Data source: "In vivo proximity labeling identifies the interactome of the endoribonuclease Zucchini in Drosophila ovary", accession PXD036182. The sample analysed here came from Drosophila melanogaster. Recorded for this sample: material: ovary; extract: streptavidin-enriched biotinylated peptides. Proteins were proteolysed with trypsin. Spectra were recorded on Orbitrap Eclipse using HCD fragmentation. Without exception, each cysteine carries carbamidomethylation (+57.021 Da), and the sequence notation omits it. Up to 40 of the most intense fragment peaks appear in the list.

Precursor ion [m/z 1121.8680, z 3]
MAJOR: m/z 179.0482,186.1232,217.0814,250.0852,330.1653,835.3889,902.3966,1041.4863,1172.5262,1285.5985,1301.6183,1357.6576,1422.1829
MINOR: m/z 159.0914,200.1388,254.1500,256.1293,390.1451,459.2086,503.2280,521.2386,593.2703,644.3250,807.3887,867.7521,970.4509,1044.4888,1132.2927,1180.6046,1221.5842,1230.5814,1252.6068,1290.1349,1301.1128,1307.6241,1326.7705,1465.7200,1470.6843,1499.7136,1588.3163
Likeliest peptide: SEIEYYAMLAKTEVQHYSGTNIELGTACGK, strong
Mods: only the fixed ones | Formula: C146H227N37O50S2 | Intensity explained: 19% | Cleavages seen: 8 of 29 | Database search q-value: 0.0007 | Order not shown by the fragments: S1-E2, A7-H16, S18-I22, E23-L24, G25-K30
Explained peaks: 217.0814 is b2; 186.1232 is y2-H2O; 330.1653 is b3; 835.3889 is y8; 593.2703 is y6; 1307.6241 is y13; 459.2086 is b4; 1470.6843 is y14; 1290.1349 is y24++